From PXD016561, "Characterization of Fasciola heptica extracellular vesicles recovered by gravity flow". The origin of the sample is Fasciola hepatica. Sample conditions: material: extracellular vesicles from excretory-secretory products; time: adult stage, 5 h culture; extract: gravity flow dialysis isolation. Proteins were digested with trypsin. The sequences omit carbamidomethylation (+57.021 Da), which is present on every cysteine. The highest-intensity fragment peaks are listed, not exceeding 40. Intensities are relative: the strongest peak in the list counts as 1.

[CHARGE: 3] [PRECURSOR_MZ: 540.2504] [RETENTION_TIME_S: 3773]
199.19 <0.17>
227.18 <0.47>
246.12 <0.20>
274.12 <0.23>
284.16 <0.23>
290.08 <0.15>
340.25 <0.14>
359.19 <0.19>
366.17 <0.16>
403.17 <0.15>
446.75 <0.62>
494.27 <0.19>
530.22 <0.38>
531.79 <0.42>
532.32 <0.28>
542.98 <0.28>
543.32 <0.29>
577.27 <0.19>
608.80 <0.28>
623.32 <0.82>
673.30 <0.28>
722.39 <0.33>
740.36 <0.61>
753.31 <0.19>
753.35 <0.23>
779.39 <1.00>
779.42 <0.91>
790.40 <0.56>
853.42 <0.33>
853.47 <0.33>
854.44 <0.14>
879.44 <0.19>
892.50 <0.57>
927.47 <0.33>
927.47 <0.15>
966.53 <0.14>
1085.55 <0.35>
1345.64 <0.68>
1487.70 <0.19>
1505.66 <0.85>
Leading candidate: ICEMGTHEELMLR
Confidence in the match: almost certain, 99%
Mods: only the fixed ones | Share of listed intensity explained: 22% | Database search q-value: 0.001 | Protein: ATP-binding cassette sub-family B member (D915_001064, A0A4E0RJ38) | Order not shown by the fragments: G5-T6, L10-R13
Fragment annotation:
532.32  y4+
790.40  y6+
927.47  y7+
1085.55  y9+
608.80  y10++
1345.64  y11+
1505.66  y12+